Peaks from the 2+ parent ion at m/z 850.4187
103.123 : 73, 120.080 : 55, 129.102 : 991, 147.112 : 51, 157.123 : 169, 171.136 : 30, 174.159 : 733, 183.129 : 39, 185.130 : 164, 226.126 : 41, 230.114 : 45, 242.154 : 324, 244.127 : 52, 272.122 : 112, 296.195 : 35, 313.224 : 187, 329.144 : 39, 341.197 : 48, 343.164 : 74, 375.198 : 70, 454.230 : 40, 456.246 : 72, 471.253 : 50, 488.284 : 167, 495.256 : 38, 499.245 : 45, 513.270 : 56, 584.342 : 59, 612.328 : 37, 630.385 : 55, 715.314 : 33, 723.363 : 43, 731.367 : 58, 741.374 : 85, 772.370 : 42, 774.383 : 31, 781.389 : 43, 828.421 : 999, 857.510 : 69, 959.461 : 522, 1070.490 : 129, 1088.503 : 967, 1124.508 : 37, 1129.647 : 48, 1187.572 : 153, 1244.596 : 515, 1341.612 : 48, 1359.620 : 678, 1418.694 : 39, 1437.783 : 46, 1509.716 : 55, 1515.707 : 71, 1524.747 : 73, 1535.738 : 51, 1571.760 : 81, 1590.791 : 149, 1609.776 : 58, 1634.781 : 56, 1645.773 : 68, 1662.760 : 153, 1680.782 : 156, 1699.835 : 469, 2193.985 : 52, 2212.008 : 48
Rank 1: LAGVDGVEMPQDIAER
Certainty: 99%
Molecular formula: C71H118N20O26S | Calculated monoisotopic mass: 1698.8247 Da | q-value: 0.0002 | Precursor neutral mass: 1698.823 Da | Order taken from the database: L1-A2, Q11-D12, A14-R16
Peak annotations:
- 185.130: b2
- 242.154: b3
- 272.122: internal GVD
- 329.144: internal GVDG
- 343.164: internal AGVD
- 375.198: y3
- 454.230: internal PQDI
- 456.246: b5
- 471.253: y4-NH3
- 488.284: y4
- 495.256: b6-H2O
- 513.270: b6
- 584.342: a7
- 612.328: b7
- 723.363: b8-H2O
- 731.367: y6
- 741.374: b8
- 828.421: y7
- 959.461: y8
- 1070.490: y9-H2O
- 1088.503: y9
- 1187.572: y10
- 1244.596: y11
- 1341.612: y12-H2O
- 1359.620: y12
- 1515.707: y14
- 1699.835: precursor

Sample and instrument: The protease here was trypsin.